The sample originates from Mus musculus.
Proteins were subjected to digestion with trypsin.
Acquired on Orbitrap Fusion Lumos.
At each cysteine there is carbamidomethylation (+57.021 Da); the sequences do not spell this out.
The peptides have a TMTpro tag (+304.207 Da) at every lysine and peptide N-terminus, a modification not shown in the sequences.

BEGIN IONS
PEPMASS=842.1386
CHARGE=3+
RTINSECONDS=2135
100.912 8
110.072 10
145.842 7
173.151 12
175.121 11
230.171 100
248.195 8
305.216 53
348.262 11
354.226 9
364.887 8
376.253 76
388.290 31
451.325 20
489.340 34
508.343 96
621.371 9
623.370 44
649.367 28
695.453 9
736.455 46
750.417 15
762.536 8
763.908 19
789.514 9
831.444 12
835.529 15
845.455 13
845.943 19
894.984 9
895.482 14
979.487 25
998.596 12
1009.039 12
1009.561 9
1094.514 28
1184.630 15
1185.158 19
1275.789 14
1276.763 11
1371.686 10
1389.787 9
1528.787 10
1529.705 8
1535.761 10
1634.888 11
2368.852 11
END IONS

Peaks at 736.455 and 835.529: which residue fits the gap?
The peaks are 99.074 apart, matching valine (V) with residue mass 99.068.

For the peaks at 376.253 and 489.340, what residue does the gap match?
That is a gap of 113.087, so it matches leucine or isoleucine (L/I) (residue mass 113.084).

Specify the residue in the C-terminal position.
Lysine, symbol K.

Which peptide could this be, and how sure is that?
ALCTNDDKYVIDGK - 0.99

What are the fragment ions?
305.216 whole tag; 348.262 a1; 376.253 b1; 451.325 y1; 489.340 b2; 508.343 y2; 621.371 a3; 623.370 y3; 649.367 b3; 736.455 y4; 750.417 b4; 763.908 b8^2; 835.529 y5; 845.455 b9^2; 894.984 b10^2; 895.482 b10^2 13C; 979.487 b6; 998.596 y6; 1009.039 b12^2; 1094.514 b7

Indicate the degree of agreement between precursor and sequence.
Against the calculated m/z of 842.1348, the error is +4.6 ppm.

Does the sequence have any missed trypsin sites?
1 left uncut: after K8.

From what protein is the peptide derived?
Rho GTPase-activating protein 35 (Arhgap35, Q91YM2), residues 618 to 631.